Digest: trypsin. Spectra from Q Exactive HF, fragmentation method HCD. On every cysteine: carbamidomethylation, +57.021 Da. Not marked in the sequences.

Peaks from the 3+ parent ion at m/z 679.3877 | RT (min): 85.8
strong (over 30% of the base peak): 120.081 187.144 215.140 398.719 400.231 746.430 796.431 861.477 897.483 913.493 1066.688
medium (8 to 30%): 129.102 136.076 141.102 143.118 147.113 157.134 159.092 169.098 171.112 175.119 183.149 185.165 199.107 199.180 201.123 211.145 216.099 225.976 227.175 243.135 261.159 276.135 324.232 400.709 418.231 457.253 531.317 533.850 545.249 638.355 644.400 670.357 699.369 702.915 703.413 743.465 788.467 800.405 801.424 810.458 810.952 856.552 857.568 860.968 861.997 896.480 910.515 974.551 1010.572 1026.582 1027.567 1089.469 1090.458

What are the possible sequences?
{"QFLWGPALLITPALDPGAR": 0.90}

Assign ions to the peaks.
- 120.081: imm. F
- 159.092: imm. W
- 175.119: y1
- 276.135: b2
- 398.719: y8(2+)
- 400.231: y4
- 699.369: y7
- 702.915: y14(2+)
- 703.413: y14(2+) 13C
- 796.431: y8
- 800.405: b7
- 896.480: b8-NH3
- 897.483: y9
- 913.493: b8
- 1010.572: y10
- 1026.582: b9